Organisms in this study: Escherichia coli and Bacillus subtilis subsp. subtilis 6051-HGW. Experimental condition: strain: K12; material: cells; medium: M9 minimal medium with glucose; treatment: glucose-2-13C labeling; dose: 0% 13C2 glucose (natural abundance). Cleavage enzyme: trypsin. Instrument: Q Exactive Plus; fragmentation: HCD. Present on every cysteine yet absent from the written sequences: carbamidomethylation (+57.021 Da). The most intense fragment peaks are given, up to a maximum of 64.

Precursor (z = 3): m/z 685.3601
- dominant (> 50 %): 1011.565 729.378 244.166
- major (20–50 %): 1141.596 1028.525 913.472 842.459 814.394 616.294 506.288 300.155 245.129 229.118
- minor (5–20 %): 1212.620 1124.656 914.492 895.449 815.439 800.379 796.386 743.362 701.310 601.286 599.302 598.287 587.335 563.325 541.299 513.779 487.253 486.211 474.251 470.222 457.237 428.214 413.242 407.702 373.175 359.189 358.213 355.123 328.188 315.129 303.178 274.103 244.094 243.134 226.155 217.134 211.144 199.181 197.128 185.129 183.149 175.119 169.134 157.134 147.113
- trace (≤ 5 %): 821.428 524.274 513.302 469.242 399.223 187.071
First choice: IADQISDAVLDAILEQDPK
Confidence: 0.99
Chemical formula: C89H148N22O33; Theoretical neutral mass: 2053.0579 Da; Error: +0.3 ppm; Cleavages seen: 14 of 18; Protein: S-adenosylmethionine synthase (metK, P0A819); Protein positions: 19-37; Precursor neutral mass: 2053.058 Da; Order not shown by the fragments: I1-A2, S6-D7, V9-L10, D11-A12
Labelled peaks:
mz,ion
147.113,y(1)
157.134,a(2)
185.129,b(2)
187.071,internal AD
226.155,y(2)-18
229.118,internal LD
243.134,internal LE
244.094,internal DQ
244.166,y(2)
274.103,internal SDA
300.155,b(3)
315.129,internal ADQ
328.188,internal VLD
359.189,y(3)
373.175,internal SDAV
399.223,internal DAVL
413.242,internal LDAI
428.214,b(4)
469.242,y(4)-18
470.222,y(4)-17
487.253,y(4)
513.302,a(5)
524.274,b(5)-17
541.299,b(5)
598.287,y(5)-18
616.294,y(5)
729.378,y(6)
743.362,b(7)
796.386,b(8)-18
814.394,b(8)
842.459,y(7)
895.449,b(9)-18
1028.525,y(9)
1212.620,b(12)